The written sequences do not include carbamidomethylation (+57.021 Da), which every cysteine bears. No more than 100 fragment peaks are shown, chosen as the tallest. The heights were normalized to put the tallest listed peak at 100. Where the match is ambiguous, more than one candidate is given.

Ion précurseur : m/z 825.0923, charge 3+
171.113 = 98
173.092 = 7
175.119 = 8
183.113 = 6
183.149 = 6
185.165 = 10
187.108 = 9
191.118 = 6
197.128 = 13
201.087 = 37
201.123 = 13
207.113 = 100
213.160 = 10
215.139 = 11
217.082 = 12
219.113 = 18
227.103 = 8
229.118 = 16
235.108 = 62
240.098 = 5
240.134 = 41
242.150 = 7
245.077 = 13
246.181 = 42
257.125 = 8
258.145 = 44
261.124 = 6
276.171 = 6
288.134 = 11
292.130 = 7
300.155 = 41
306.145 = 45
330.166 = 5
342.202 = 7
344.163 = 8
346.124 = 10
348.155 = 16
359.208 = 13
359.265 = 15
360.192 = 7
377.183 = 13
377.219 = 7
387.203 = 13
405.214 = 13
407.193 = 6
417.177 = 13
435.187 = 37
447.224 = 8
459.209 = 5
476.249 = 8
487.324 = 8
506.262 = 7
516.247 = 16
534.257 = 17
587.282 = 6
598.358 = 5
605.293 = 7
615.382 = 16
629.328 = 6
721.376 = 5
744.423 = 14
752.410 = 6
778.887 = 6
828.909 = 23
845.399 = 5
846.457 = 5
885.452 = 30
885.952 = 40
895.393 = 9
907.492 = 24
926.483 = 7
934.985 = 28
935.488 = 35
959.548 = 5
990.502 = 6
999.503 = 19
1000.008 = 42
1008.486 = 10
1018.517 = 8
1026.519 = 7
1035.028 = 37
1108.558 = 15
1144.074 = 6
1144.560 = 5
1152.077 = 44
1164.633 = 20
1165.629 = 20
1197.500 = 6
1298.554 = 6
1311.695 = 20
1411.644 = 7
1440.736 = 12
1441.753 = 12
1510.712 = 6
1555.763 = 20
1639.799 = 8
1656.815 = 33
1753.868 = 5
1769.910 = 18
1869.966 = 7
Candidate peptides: {"AVSFAEVLTDEFKQ[Deamidated]YQ[Deamidated]QQIVK": "98%"}
Modified residues: deamidation on Q14 and deamidation on Q16; Chemical formula: C113H173N25O37; Calculated mass: 2472.2424 Da; Precursor error: +5.1 ppm; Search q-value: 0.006; Protein match: Serine hydroxymethyltransferase (glyA, A3DEB1); Protein positions: 270-290; Taxon: Acetivibrio thermocellus; Precursor neutral mass: 2472.255 Da; Residues the ladder does not order: A1-V2, K13-Q14, V20-K21
Peaks accounted for: {"207.113": "int(SF-CO)", "171.113": "b2", "235.108": "int(SF)", "306.145": "int(SFA)", "1152.077": "y19++", "258.145": "b3", "1000.008": "y16++ iso1", "246.181": "y2", "300.155": "int(AEV)", "240.134": "b3-H2O", "885.952": "y14++ iso1", "435.187": "int(SFAE)", "1035.028": "y17++", "201.087": "int(AE)", "935.488": "y15++ iso1", "1656.815": "y13", "885.452": "y14++", "934.985": "y15++", "907.492": "y7", "828.909": "y13++", "1165.629": "y9 iso1", "1164.633": "y9", "1555.763": "y12", "1311.695": "y10", "999.503": "y16++", "219.113": "int(FA)", "1769.910": "y14", "534.257": "int(EFKQ[Deamidated])", "615.382": "y5", "348.155": "int(FAE)", "229.118": "int(EV)", "1108.558": "y18++", "359.265": "y3", "744.423": "y6", "245.077": "int(DE)", "201.123": "int(EV-CO)", "405.214": "b4", "387.203": "b4-H2O", "197.128": "int(LT-H2O)", "217.082": "int(TD)", "1440.736": "y11", "215.139": "int(LT)", "288.134": "int(SFA-H2O)", "213.160": "int(VL)", "346.124": "int(TDE)", "185.165": "int(VL-CO)", "187.108": "int(VS)", "487.324": "y4", "476.249": "b5", "447.224": "int(FAEV)", "1639.799": "y13-NH3", "257.125": "int(QQ)", "173.092": "int(AE-CO)", "377.219": "a4", "1026.519": "y17-NH3++", "605.293": "b6", "342.202": "int(EVL)", "242.150": "int(QI)", "276.171": "int(FK)", "191.118": "int(FA-CO)", "587.282": "b6-H2O", "990.502": "y16-H2O++", "459.209": "int(LTDE)", "598.358": "y5-NH3", "330.166": "int(LTD)", "1144.560": "b11-H2O"}

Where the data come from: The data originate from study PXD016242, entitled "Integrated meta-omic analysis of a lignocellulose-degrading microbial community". Digest: trypsin. The measurements used Q Exactive as the mass spectrometer and HCD for fragmentation.